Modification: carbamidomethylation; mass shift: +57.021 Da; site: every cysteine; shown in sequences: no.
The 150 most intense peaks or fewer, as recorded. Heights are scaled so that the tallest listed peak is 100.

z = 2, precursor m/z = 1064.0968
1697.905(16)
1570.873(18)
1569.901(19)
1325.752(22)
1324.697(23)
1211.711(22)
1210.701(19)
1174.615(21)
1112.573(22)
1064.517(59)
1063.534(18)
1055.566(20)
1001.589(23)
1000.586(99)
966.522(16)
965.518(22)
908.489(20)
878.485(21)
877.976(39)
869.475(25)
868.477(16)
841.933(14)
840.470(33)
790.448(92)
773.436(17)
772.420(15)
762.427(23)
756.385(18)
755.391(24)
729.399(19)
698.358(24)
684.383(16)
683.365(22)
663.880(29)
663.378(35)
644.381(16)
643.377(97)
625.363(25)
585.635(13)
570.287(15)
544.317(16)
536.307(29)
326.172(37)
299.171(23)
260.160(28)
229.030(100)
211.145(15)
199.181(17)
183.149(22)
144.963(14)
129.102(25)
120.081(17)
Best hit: KNSTIVFPLPIDMLQGIIGA
Confidence: 99%
Modifications: none
Molecular formula: C98H163N23O27S
Calculated monoisotopic mass: 2126.1809 Da
Precursor error: -0.9 ppm
Matched intensity: 61%
Backbone bonds with an ion: 10 of 19
Order not shown by the fragments: K1-I5, P8-L9, P10-I11, M13-L14, I18-A20
Peak annotations: immonium F (120.081), int. PL-CO (183.149), int. PL (211.145), y3+ (260.160), int. LQG (299.171), int. PID (326.172), int. PLPID (536.307), b5+ (544.317), b6-H2O+ (625.363), b6+ (643.377), b6+ iso1 (644.381), b12++ (663.378), b12++ iso1 (663.880), int. PIDMLQ (698.358), b7-H2O+ (772.420), b7+ (790.448), b15-H2O++ (840.470), b8-H2O+ (869.475), b16++ (877.976), b16++ iso1 (878.485), b9+ (1000.586), b9+ iso1 (1001.589), precursor-NH3++ (1055.566), b11+ (1210.701), b11+ iso1 (1211.711), b12+ (1325.752), b14+ (1569.901), b15+ (1697.905)

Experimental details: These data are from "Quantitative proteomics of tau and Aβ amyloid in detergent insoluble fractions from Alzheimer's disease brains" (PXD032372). This one is from Homo sapiens. Recorded for this sample: material: frontal cortex; clinical group: Alzheimer's disease. The protease here was Lys-N. The instrument in this experiment was Orbitrap Eclipse; ions were fragmented by HCD.